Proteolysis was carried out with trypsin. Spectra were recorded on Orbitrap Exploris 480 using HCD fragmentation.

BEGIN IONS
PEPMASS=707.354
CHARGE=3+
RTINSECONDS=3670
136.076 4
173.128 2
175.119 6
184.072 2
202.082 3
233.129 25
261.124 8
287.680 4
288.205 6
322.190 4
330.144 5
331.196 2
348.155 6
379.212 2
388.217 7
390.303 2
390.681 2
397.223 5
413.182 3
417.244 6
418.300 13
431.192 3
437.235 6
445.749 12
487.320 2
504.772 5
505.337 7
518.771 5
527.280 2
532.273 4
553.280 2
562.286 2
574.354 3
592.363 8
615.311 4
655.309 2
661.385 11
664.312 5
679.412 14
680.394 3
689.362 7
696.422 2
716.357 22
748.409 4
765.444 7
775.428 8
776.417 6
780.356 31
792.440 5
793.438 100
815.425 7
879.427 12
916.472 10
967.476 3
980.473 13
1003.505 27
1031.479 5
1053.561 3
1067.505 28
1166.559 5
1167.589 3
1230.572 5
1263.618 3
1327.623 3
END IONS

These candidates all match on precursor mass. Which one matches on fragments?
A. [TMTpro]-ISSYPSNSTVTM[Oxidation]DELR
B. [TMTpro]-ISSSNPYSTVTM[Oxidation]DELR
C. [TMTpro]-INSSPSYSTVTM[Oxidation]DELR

B, i.e. [TMTpro]-ISSSNPYSTVTM[Oxidation]DELR.

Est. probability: 99%
Marked peaks: {"b5": 793.438, "y6": 780.356, "y9": 1067.505, "y9-CH4SO": 1003.505, "PY-CO internal": 233.129, "y6-CH4SO": 716.357, "y8": 980.473, "b1": 418.300, "y7": 879.427, "b4-H2O": 661.385, "y8-CH4SO": 916.472, "b3": 592.363, "b5-H2O": 775.428, "PY internal": 261.124, "y7-CH4SO": 815.425, "a5": 765.444, "b2": 505.337, "y2": 288.205, "PYS internal": 348.155, "y3": 417.244, "y1": 175.119, "b5-NH3": 776.417, "y11 2+": 664.312, "y10": 1230.572, "y10-CH4SO": 1166.559, "PYS-H2O internal": 330.144, "y4": 532.273, "imm Y": 136.076, "y5-CH4SO": 615.311, "b3-H2O": 574.354, "SN internal": 202.082, "y11-CH4SO": 1263.618, "b7": 1053.561, "y11": 1327.623, "y11-H2O 2+": 655.309, "SN-H2O internal": 184.072, "b2-H2O": 487.320, "y6 2+": 390.681, "a1": 390.303}